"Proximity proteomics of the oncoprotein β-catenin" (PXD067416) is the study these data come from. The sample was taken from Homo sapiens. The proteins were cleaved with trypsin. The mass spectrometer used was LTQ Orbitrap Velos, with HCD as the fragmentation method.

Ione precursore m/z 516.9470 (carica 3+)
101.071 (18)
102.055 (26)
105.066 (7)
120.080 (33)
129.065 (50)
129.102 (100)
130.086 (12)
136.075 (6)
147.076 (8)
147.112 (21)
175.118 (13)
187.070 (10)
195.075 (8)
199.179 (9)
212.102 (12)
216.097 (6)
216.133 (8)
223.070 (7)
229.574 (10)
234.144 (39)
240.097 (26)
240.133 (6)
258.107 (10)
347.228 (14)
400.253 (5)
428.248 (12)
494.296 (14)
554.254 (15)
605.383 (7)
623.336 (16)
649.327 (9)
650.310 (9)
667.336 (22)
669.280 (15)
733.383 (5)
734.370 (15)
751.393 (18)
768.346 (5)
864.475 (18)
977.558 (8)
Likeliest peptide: EQGEKIIQEFLSK
Posterior probability: 0.99
Formula: C69H113N17O23; Monoisotopic mass: 1547.8195 Da; Error: -0.2 ppm; Backbone bonds with an ion: 9 of 12; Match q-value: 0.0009; Observed mass: 1547.819 Da; Order not shown by the fragments: E1-Q2, G3-K5
Fragment annotation:
101.071 (18) Q immonium
102.055 (26) a1
105.066 (7) unassigned
120.080 (33) F immonium
129.065 (50) unassigned
129.102 (100) y1-H2O
130.086 (12) y1-NH3
136.075 (6) unassigned
147.076 (8) unassigned
147.112 (21) y1
175.118 (13) unassigned
187.070 (10) int(GE)
195.075 (8) unassigned
199.179 (9) unassigned
212.102 (12) unassigned
216.097 (6) unassigned
216.133 (8) y2-H2O
223.070 (7) unassigned
229.574 (10) unassigned
234.144 (39) y2
240.097 (26) b2-H2O
240.133 (6) unassigned
258.107 (10) b2
347.228 (14) y3
400.253 (5) unassigned
428.248 (12) int(GEKI)
494.296 (14) y4
554.254 (15) b5-H2O
605.383 (7) unassigned
623.336 (16) y5
649.327 (9) unassigned
650.310 (9) unassigned
667.336 (22) b6-H2O
669.280 (15) unassigned
733.383 (5) y6-H2O
734.370 (15) y6-NH3
751.393 (18) y6
768.346 (5) unassigned
864.475 (18) y7
977.558 (8) y8